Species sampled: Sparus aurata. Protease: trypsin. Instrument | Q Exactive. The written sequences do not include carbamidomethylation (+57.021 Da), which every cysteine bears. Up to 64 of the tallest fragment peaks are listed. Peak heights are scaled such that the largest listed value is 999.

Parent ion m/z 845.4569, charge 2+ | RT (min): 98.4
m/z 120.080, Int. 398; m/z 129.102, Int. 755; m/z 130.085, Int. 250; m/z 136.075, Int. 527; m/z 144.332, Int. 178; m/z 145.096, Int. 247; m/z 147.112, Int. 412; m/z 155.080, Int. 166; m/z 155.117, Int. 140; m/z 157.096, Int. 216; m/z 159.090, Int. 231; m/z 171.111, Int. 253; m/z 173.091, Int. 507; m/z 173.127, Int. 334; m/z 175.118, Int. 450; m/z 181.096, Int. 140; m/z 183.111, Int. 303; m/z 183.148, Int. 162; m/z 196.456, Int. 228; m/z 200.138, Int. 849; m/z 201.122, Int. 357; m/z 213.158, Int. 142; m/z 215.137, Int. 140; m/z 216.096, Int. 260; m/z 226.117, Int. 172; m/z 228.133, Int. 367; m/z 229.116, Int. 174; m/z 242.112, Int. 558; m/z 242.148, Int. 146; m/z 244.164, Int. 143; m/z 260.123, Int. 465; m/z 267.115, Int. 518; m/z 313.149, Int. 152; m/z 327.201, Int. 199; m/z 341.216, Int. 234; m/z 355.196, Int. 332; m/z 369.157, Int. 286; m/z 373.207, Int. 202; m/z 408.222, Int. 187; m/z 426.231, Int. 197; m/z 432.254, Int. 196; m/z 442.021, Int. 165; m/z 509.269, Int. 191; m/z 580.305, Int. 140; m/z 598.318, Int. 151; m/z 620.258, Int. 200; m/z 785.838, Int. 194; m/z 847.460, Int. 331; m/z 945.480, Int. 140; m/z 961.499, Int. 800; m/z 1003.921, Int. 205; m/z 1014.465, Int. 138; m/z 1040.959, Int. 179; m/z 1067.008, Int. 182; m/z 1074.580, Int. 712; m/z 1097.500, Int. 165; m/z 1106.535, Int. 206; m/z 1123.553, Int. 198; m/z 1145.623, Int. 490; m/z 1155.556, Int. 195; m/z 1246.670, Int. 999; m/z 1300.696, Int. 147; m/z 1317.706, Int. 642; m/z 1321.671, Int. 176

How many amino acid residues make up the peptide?
17 residues.

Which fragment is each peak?
175.118 = y1 +R, 432.254 = y4 +SGI, 847.460 = y8, 961.499 = y9 +N, 1074.580 = y10 +L, 1145.623 = y11 +A, 1246.670 = y12 +T, 1317.706 = y13 +A, 173.091 = b2 +TA, 260.123 = b3 +S, 373.207 = b4 +I, 155.080 = b2-H2O, 242.112 = b3-H2O, 355.196 = b4-H2O, 426.231 = b5-H2O, 598.318 = b7-H2O, 145.096 = a2

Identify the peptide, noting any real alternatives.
{"TASIATALNTNLSSGIR": "high, 99%"}

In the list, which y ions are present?
y1, y4, y8, y9, y10, y11, y12 and y13.

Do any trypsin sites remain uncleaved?
No.